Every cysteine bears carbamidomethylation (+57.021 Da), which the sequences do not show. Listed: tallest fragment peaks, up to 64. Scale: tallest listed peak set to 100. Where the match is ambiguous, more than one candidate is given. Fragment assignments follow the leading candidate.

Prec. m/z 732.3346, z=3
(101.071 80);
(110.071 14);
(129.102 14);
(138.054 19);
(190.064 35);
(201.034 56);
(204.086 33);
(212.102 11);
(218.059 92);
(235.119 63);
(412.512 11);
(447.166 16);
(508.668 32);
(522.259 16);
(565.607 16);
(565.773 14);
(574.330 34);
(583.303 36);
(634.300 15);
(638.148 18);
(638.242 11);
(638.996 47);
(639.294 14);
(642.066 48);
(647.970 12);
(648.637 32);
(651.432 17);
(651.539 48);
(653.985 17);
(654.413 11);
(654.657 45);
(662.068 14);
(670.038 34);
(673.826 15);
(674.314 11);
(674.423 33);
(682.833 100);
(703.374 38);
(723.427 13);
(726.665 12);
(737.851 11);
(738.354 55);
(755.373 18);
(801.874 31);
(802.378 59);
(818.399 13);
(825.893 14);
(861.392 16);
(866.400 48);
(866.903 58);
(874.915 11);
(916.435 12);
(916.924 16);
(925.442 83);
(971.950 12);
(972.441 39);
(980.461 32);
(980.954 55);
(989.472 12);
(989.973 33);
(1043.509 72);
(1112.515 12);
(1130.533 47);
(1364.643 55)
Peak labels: 574.330 -> y5+; 703.374 -> y6+; 818.399 -> y7+; 1043.509 -> y9+; 522.259 -> y9++; 1130.533 -> y10+; 565.773 -> y10++; 634.300 -> y11++; 1364.643 -> y12+; 682.833 -> y12++; 874.915 -> y15++; 925.442 -> y16++; 989.472 -> y17++; 218.059 -> b2+; 447.166 -> b4+; 129.102 -> y1-H2O+; 673.826 -> y12-H2O++; 674.314 -> y12-NH3++; 737.851 -> y13-H2O++; 738.354 -> y13-NH3++; 801.874 -> y14-H2O++; 802.378 -> y14-NH3++; 866.400 -> y15-NH3++; 916.435 -> y16-H2O++; 916.924 -> y16-NH3++; 980.461 -> y17-H2O++; 980.954 -> y17-NH3++; 190.064 -> a2+; 726.665 -> p-NH3+++; 235.119 -> int PH; 101.071 -> Q immonium; 110.071 -> H immonium; 866.903 -> y15-NH3++ isotope
Assignment: GCQTQQQPHSPQN[+0.9840]ESRPSK
Confidence in the match: 98%
Mods: deamidation on N13 | Molecular formula: C87H139N31O34S | Calculated monoisotopic mass: 2193.9821 Da | Organism: Homo sapiens | Precursor neutral mass: 2193.982 Da

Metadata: The sample is from Homo sapiens. Peptides were generated by digestion with trypsin. Method used for fragmentation: HCD.